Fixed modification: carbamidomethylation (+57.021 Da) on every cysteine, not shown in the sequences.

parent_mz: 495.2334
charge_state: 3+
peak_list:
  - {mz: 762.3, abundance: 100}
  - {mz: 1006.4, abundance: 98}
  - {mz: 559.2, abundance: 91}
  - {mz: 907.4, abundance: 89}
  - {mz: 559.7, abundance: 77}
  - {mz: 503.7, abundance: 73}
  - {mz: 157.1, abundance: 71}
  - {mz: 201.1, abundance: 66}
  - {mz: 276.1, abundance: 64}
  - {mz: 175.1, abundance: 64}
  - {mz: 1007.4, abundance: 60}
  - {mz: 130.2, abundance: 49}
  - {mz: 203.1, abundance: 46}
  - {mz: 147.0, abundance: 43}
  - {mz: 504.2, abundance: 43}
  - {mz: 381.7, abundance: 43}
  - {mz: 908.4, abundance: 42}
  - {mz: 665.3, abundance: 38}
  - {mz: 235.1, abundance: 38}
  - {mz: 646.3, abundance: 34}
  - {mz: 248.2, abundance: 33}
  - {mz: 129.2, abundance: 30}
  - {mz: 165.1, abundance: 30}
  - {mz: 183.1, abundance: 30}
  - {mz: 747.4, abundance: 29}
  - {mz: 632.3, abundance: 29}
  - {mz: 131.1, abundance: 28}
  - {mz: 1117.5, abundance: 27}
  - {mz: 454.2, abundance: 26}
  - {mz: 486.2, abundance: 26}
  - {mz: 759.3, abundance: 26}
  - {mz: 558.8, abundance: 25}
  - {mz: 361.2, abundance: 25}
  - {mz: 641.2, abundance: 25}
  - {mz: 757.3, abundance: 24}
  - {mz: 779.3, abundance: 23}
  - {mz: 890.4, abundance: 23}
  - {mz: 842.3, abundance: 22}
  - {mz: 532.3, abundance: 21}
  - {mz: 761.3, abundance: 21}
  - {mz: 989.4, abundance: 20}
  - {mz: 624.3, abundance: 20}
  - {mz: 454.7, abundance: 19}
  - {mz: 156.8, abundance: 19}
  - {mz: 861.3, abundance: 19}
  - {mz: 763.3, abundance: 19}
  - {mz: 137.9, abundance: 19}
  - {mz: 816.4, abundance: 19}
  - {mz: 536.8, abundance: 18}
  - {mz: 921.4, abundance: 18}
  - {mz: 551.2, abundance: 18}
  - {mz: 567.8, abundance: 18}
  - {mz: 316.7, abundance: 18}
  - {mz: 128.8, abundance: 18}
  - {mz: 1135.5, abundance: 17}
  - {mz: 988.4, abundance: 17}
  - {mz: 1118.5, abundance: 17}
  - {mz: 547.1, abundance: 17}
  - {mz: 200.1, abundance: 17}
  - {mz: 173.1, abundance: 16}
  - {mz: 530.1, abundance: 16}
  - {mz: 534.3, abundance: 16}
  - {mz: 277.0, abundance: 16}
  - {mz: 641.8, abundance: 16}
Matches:
#1 SDFQVCDRDLTK (prob. 0.99)
Mods: only the fixed ones; Formula: C61H98N18O23S; Calculated mass: 1482.6773 Da; Precursor error: +0.7 ppm; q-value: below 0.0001; Order not fixed by the main ion series: S1-D2, R8-D9
Marked peaks: y1+ 147.0, a2+ 175.1, b2+ 203.1, y2+ 248.2, y5++ 316.7, y3+ 361.2, y7++ 454.2, y8++ 503.7, y9-H2O++ 558.8, y9++ 567.8, y5+ 632.3, y10++ 641.2, y6+ 747.4, y7-NH3+ 890.4, y7+ 907.4, y7+ isotope 908.4, y8-H2O+ 988.4, y8-NH3+ 989.4, y8+ 1006.4, y8+ isotope 1007.4, y9-NH3+ 1117.5, y9-NH3+ isotope 1118.5

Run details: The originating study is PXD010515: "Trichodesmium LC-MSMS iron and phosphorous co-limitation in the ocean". Material from Trichodesmium erythraeum IMS101 was analysed. Conditions of this sample: strain: IMS101. Proteins were proteolysed with trypsin. Run on Orbitrap Fusion. Fragment masses are of low resolution, good to about 0.5 m/z.